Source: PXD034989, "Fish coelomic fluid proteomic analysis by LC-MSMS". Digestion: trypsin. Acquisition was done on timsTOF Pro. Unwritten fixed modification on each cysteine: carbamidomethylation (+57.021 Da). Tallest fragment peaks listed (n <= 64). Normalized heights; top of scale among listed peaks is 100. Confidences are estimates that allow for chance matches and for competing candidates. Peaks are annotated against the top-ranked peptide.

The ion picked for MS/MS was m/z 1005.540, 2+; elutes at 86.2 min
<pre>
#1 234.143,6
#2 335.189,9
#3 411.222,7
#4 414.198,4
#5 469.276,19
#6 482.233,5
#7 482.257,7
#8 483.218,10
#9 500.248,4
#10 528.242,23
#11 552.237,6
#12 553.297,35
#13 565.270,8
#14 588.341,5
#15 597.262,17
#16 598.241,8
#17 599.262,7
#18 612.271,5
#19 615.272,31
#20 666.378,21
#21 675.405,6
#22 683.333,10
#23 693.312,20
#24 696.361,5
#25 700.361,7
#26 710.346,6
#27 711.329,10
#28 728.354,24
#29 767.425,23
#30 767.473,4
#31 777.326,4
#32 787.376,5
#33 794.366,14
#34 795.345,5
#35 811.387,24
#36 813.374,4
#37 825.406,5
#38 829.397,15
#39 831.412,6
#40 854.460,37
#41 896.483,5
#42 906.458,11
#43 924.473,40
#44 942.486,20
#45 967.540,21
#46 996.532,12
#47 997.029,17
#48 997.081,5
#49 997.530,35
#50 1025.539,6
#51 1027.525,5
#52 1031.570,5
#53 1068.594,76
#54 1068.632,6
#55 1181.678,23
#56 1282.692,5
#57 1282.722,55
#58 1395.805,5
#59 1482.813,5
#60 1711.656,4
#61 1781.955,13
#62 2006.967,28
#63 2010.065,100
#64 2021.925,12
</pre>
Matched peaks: precursor = 2010.065, y10 = 1068.594, y12 = 1282.722, b9-H2O = 924.473, y8 = 854.460, y5 = 553.297, precursor-NH3++ isotope = 997.530, b6 = 615.272, b7 = 728.354, b8-H2O = 811.387, y11 = 1181.678, b5 = 528.242, y7 = 767.425, y9 = 967.540, y6 = 666.378, b9 = 942.486, b6-H2O = 597.262, precursor-NH3++ = 997.029, b8 = 829.397, y17 = 1781.955, precursor-H2O++ = 996.532, b7-NH3 = 711.329, y3 = 335.189, b6-NH3 = 598.241, a7 = 700.361, y4 = 482.257, y2 = 234.143, b7-H2O = 710.346, y13 = 1395.805, b4 = 414.198, a5 = 500.248
Rank 1: VENANSLTITLSTLAFTSK, 99%
Mods: none
Elemental formula: C88H148N22O31
Calculated mass: 2009.0681 Da
Matched intensity: 74%
Observed mass: 2009.065 Da
Order taken from the database: V1-E2, N3-A4, S18-K19